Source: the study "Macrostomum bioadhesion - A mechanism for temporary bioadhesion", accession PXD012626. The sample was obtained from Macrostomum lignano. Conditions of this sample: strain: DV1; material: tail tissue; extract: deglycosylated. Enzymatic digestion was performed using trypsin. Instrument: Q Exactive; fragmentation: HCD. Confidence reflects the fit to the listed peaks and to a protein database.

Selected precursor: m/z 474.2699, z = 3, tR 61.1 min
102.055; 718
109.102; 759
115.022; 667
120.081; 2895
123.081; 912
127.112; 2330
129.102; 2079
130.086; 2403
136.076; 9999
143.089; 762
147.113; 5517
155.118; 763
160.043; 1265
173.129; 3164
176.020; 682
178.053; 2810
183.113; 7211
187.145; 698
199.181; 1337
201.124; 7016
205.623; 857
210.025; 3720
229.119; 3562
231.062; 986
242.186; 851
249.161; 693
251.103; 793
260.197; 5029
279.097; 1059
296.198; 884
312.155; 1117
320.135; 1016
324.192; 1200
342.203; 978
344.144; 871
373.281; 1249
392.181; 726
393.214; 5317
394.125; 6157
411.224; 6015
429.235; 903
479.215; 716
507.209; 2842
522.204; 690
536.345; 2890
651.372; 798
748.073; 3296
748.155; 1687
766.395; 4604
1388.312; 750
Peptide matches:
  EVLSLLDDYLIK [confident]
PTMs: none
Molecular formula: C66H109N13O21
Monoisotopic mass: 1419.7861 Da
Precursor mass error: +1.2 ppm
Bonds covered: 9 of 11
Residues the ladder does not order: E1-V2
Peak labels: 136.076 immonium Y | 201.124 a2 | 394.125 int DDY | 411.224 b4-H2O | 147.113 y1 | 260.197 y2 | 766.395 y6 | 229.119 b2 | 536.345 y4 | 507.209 int LDDY | 130.086 y1-NH3 | 129.102 y1-H2O | 373.281 y3 | 324.192 b3-H2O | 279.097 int DY | 231.062 int DD | 342.203 b3 | 429.235 b4 | 344.144 int LDD | 242.186 y2-H2O | 651.372 y5 | 251.103 int DY-CO | 392.181 int DYL | 102.055 a1 | 187.145 y3(2+)